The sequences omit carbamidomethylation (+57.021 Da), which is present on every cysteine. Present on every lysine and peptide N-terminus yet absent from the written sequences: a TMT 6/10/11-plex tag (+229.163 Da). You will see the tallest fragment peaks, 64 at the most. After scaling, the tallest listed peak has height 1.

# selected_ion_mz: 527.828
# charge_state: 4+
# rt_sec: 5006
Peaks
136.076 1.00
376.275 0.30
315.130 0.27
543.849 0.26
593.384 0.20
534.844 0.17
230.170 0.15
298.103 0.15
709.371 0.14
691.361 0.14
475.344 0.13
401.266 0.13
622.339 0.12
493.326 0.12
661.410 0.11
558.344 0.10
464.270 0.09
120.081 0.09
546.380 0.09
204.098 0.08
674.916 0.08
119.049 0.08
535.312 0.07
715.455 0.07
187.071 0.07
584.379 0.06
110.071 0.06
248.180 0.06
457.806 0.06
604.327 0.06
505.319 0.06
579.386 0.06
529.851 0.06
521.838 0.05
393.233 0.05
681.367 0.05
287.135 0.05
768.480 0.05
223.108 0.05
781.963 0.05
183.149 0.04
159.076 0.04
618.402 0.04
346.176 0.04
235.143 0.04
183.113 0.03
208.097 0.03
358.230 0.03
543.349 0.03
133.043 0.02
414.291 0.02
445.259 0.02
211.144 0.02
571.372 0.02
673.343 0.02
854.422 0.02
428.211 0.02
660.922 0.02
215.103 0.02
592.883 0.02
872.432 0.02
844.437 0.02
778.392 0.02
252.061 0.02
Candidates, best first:
1. VKDLATVYVDAVK - firm, 99%
Formula: C89[13C]12H169N18[15N]3O26
Bonds covered: 10 of 12
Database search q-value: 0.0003
Protein's organism: Canis lupus
Order not shown by the fragments: V1-D3
Interpreted peaks: 136.076 imm. Y; 376.275 y1; 543.849 b6++; 593.384 b7++; 534.844 b6-H2O++; 230.170 whole tag; 475.344 y2; 401.266 b3++; 493.326 b5++; 661.410 y4; 546.380 y3; 674.916 b8++; 187.071 internal-DA; 584.379 b7-H2O++; 457.806 b4++; 781.963 b10++; 159.076 internal-DA-CO; 215.103 internal-VD

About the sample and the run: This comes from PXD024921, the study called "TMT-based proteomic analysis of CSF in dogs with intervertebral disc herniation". Taxonomy: Canis lupus familiaris. Sample conditions: material: cerebrospinal fluid; multiplexed groups: intervertebral disc herniation and healthy control, with pooled internal standard. Digest: trypsin. Analysis was carried out on Q Exactive Plus.